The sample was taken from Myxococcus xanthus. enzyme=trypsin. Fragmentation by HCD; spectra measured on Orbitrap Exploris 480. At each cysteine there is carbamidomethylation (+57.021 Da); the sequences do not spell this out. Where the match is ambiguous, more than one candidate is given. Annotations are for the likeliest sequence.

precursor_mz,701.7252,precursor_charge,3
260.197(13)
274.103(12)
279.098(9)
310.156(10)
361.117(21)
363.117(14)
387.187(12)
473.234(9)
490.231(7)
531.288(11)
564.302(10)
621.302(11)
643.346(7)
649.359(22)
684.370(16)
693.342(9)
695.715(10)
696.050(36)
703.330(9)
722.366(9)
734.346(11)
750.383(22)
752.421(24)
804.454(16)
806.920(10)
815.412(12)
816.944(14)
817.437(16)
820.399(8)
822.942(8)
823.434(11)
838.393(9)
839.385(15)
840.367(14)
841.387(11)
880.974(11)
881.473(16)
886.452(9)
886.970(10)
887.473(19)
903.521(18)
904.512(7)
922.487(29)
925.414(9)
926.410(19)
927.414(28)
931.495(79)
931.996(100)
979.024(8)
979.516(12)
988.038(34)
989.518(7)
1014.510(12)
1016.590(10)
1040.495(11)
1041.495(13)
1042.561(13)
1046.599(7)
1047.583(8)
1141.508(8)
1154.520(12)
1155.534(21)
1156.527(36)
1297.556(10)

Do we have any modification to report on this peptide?
No reportable modification.

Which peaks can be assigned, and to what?
mz,ion
260.197,y2
752.421,y13++
816.944,y14++
880.974,y15++
931.495,y16++
988.038,y17++
531.288,b9++
822.942,b14++
886.970,b15++
922.487,b16++
979.024,b17++
979.516,y17-NH3++
696.050,precursor-NH3+++
881.473,y15++ isotope
887.473,b15++ isotope
931.996,y16++ isotope

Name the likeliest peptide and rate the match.
KITQEFASRPPFIEQALK
Confidence in the match: very strong, 99%
Alternative assignments: none in contention

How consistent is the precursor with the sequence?
A theoretical m/z of 701.7248 puts the error at +0.6 ppm.

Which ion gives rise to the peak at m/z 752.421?
Ion y13++ is the peak at m/z 752.421: the last 13 residues (FASRPPFIEQALK), charge 2+.

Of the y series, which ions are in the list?
y2, y13, y14, y15, y16 and y17.

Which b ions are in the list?
b9, b14, b15, b16 and b17.